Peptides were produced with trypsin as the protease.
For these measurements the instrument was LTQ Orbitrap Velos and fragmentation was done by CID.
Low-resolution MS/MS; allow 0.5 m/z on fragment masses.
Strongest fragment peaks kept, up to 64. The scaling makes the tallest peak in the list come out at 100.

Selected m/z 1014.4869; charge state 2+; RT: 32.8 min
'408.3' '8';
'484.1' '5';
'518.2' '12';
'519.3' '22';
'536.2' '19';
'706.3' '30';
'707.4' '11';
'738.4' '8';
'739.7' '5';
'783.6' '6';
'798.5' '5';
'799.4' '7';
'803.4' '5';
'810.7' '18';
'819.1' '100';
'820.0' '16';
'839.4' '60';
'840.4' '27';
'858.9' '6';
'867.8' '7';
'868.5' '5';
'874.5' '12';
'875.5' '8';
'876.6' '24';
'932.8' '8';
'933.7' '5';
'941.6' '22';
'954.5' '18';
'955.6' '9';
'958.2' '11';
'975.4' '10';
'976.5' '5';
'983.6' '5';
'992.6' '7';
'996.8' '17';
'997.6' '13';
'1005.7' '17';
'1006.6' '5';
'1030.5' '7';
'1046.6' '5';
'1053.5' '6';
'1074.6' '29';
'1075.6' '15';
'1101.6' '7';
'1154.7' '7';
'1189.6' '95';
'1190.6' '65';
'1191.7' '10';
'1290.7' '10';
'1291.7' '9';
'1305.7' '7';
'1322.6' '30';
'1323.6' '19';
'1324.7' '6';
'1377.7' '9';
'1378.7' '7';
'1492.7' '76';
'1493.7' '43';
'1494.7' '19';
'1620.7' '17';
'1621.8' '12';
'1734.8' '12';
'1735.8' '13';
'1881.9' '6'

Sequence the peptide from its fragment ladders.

The precursor's neutral mass is 2026.959 Da, given m/z 1014.4869 and charge 2+.

Series: y; read from: C-terminus; start: water plus a proton (19.018):
y ion 408.3: +389.3 = a gap, left open
y ion 536.2: +127.9 = K/Q
y ion 738.4: +202.2 = a gap consistent with A + M, or C + V, or D + S, or T + T
y ion 839.4: +101.0 = T
y ion 954.5: +115.1 = D
y ion 1053.5: +99.0 = V
y ion 1154.7: +101.2 = T
y ion 1322.6: +167.9 = a gap consistent with A + P
Going from the last y ion to the whole peptide (MH+): 705.4 = a gap, left open

b series, read from the N-terminus, beginning at a proton (1.007):
b ion 706.3: +705.3 = a gap, left open
b ion 803.4: +97.1 = P
b ion 874.5: +71.1 = A
b ion 975.4: +100.9 = T
b ion 1074.6: +99.2 = V
b ion 1189.6: +115.0 = D
b ion 1290.7: +101.1 = T
b ion 1377.7: +87.0 = S
b ion 1492.7: +115.0 = D
b ion 1620.7: +128.0 = K/Q
b ion 1734.8: +114.1 = N
b ion 1881.9: +147.1 = F
From the end of the b ladder to the whole peptide (MH+, less water): 128.1 = K/Q

These steps get as far as [705.3]PATVDTSD(K/Q)NF(K/Q), leaving the gaps open.

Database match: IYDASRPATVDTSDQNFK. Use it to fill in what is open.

705.3: IYDASR, 705.345 by calculation
Its calculated mass is 2026.960 Da, and the precursor gives 2026.959.

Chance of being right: 0.99
Peak identities: 408.3: y3+, 518.2: y4-H2O+ or y9-H2O++, 519.3: y4-NH3+, 536.2: y4+, 706.3: b6+, 707.4: b6+ iso1, 738.4: y6+, 739.7: y13++, 783.6: y14++, 803.4: b7+, 819.1: y15++, 839.4: y7+, 840.4: y7+ iso1, 874.5: b8+, 875.5: b8+ iso1, 876.6: y16++, 941.6: b17++, 954.5: y8+, 955.6: y8+ iso1, 958.2: y17++, 975.4: b9+, 976.5: b9+ iso1, 1005.7: precursor-H2O++, 1046.6: a10+, 1053.5: y9+, 1074.6: b10+, 1075.6: b10+ iso1, 1154.7: y10+, 1189.6: b11+, 1190.6: b11+ iso1, 1290.7: b12+, 1291.7: b12+ iso1, 1305.7: y12-NH3+, 1322.6: y12+, 1323.6: y12+ iso1, 1377.7: b13+, 1378.7: b13+ iso1, 1492.7: b14+, 1493.7: b14+ iso1, 1620.7: b15+, 1621.8: b15+ iso1, 1734.8: b16+, 1735.8: b16+ iso1, 1881.9: b17+